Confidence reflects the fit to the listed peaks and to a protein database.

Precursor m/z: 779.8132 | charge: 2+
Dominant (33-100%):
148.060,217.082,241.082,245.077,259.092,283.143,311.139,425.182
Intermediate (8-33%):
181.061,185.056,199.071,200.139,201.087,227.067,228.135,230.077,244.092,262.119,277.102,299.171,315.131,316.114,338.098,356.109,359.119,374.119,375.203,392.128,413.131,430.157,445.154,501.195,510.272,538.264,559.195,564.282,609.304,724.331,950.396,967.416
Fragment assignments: y1 148.060, internal NI-28 200.139, internal EA 201.087, internal ED-28 217.082, internal ED-18 227.067, internal NI 228.135, internal DN 230.077, internal NE 244.092, internal ED 245.077, y2-18 259.092, internal FN 262.119, y2 277.102, a2 283.143, internal NIA 299.171, b2 311.139, internal NEA 315.131, internal AED 316.114, internal DNE 359.119, y3-18 374.119, internal FNI 375.203, y3 392.128, b3 425.182, internal ADNE 430.157, internal EAED 445.154, a4 510.272, b4 538.264, b5 609.304, b6 724.331, b8-17 950.396, b8 967.416
Call: YFNIADNEAEDEE
ID confidence: 0.99
Alternatives: -
Mods: none
Chemical formula: C66H91N15O29
Theoretical neutral mass: 1557.6107 Da
Mass error: +0.7 ppm
Bond coverage: 9 of 12
Protein match: Large ribosomal subunit protein eL22 (CHLRE_07g357850v5, A8JI94)
Species: Chlamydomonas reinhardtii

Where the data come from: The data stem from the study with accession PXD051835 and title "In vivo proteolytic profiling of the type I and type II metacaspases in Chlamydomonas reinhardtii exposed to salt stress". The origin of the sample is Chlamydomonas reinhardtii. Sample details: material: cells; extract: N-terminal peptides enriched by strong cation exchange; mix: wild type (light label) and metacaspase mutant (heavy label). Digested with trypsin. MS2 spectra: HCD, acquired on Q Exactive HF.